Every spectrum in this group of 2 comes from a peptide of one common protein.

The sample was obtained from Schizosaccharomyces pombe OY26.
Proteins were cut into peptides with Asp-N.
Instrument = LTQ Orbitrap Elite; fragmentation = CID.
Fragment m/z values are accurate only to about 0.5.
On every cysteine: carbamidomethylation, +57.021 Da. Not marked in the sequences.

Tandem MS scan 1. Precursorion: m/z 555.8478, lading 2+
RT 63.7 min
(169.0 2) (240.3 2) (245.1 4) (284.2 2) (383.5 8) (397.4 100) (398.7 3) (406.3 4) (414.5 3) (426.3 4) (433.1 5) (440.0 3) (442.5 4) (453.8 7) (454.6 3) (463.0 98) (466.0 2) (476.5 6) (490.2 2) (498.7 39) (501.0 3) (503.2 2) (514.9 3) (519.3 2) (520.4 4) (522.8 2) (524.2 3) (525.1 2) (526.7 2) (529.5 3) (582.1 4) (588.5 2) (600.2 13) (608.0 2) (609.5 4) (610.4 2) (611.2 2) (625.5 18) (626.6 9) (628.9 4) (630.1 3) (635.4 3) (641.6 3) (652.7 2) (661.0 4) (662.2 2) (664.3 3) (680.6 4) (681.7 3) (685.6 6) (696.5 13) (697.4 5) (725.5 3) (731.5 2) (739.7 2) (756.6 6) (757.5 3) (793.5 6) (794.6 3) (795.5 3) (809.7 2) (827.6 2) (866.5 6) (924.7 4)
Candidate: DAPAAKKIAII
Probability correct: 0.99
Assigned peaks: 463.0 y9++, 498.7 y10++, 685.6 y6, 866.5 b9, 756.6 y7, 924.7 y9, 426.3 b5, 757.5 y7 M+1, 795.5 b8, 827.6 y8, 284.2 b3

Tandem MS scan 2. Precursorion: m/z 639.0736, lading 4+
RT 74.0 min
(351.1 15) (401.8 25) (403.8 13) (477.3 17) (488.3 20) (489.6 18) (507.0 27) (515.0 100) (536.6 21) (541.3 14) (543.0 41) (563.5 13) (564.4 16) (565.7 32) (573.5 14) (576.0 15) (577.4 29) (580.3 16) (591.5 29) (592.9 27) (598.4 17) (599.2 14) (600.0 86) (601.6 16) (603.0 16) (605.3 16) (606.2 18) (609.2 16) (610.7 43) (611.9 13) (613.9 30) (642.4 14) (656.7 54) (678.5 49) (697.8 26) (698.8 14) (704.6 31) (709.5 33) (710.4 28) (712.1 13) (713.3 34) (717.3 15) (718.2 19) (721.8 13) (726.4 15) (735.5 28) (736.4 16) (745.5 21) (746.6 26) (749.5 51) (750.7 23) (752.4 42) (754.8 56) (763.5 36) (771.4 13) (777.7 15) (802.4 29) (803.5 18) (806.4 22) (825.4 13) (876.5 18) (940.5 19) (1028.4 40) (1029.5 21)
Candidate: DAIKYLNEHNILTPEGEQHKFG
Probability correct: 0.99
Assigned peaks: 515.0 y9++, 600.0 b10++, 656.7 b11++, 678.5 y12++, 752.4 y19+++, 543.0 b9++, 1028.4 y9, 763.5 b13++, 713.3 b12++, 709.5 y18+++, 704.6 b6, 591.5 b5, 802.4 y7, 735.5 y13++, 1029.5 y9 M+1, 745.5 y6, 488.3 y4, 876.5 b15++, 803.5 y7 M+1, 351.1 y3

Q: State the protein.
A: Probable asparagine--tRNA ligase, cytoplasmic (nrs1, O94567).

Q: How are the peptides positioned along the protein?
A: DAPAAKKIAII (124-134), DAIKYLNEHNILTPEGEQHKFG (415-436).

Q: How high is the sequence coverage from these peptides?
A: A total of 33 of 568 residues (6%).